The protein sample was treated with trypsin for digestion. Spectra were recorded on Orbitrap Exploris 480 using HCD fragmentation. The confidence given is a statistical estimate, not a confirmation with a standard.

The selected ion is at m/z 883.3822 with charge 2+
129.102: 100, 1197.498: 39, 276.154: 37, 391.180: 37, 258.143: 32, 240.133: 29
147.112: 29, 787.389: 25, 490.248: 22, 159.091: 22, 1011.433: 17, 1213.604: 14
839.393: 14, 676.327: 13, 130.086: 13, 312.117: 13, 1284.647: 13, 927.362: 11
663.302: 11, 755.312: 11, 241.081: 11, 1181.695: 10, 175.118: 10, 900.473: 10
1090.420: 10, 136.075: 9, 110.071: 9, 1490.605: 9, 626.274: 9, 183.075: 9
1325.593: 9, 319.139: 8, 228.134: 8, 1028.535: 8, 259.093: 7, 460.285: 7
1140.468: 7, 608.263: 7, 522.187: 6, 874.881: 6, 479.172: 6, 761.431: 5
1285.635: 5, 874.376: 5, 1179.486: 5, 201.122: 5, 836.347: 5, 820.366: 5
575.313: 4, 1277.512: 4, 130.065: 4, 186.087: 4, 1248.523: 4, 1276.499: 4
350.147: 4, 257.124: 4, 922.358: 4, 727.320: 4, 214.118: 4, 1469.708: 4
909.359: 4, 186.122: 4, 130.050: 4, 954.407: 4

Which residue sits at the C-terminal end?
K, that is, lysine.

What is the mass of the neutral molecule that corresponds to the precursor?
Mass (neutral) 1764.750 Da, computed as (m/z − 1.00728) × 2.

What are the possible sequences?
[-17.0265]-QAEEKGEGDYWVDEK
How sure: firm

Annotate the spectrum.
y(1)-H2O = 129.10 | y(1)-NH3 = 130.09 | imm(Y) = 136.08 | y(1) = 147.11 | imm(W) = 159.09 | b(2) = 183.08 | int KG = 186.12 | int EE-H2O = 241.08 | y(2)-H2O = 258.14 | int EE = 259.09 | y(2) = 276.15 | b(3) = 312.12 | int YW = 350.15 | y(3) = 391.18 | y(4) = 490.25 | b(6)-H2O = 608.26 | b(6) = 626.27 | y(11)^2 = 663.30 | y(5) = 676.33 | a(7) = 727.32 | b(7) = 755.31 | y(6) = 839.39 | prec-H2O^2 = 874.38 | prec-H2O^2 13C = 874.88 | b(9)-H2O = 909.36 | b(9) = 927.36 | y(7) = 954.41 | y(8) = 1011.43 | b(10) = 1090.42 | y(9) = 1140.47 | y(10)-H2O = 1179.49 | y(10) = 1197.50 | b(11) = 1276.50 | b(11) 13C = 1277.51 | y(11) = 1325.59 | b(13) = 1490.61

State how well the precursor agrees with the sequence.
We calculate m/z 883.3812, so the error is +1.1 ppm.

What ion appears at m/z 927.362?
Ion b(9) is the peak at m/z 927.362: the first 9 residues (QAEEKGEGD), charge 1+.